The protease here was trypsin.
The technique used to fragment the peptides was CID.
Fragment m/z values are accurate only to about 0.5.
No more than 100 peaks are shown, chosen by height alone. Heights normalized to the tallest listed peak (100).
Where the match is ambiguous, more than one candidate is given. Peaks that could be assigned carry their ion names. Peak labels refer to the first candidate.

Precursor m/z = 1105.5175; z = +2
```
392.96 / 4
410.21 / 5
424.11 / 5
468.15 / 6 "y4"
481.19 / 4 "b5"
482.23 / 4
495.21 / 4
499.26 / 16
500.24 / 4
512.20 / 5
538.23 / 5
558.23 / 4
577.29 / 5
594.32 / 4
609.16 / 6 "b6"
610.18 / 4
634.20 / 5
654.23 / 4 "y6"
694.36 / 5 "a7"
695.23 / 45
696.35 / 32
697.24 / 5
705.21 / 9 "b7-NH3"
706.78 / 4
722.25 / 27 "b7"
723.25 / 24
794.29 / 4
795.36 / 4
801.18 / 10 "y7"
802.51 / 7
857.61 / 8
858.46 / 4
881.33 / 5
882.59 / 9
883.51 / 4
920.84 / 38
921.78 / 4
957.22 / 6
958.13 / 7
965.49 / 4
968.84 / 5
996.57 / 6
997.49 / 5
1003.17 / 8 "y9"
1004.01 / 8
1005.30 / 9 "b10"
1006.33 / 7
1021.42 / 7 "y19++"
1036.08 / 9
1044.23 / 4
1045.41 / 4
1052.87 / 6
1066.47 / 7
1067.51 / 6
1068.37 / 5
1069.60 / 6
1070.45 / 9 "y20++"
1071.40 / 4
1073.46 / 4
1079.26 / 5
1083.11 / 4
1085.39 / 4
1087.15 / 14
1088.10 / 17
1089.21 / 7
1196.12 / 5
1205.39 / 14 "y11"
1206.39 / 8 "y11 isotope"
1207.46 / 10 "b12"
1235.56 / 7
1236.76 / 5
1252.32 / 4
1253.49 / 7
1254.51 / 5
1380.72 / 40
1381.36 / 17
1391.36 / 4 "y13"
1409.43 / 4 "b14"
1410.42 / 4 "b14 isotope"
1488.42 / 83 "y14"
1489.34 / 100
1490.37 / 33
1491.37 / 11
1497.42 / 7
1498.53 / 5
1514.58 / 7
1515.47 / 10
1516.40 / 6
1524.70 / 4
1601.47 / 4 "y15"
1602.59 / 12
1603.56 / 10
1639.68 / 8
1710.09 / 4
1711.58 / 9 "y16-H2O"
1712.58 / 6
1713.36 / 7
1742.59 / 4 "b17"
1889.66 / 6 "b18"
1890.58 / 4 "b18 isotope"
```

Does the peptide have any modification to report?
None.

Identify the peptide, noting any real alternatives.
APIAQQLPGESDSDFADFSSK (near certain)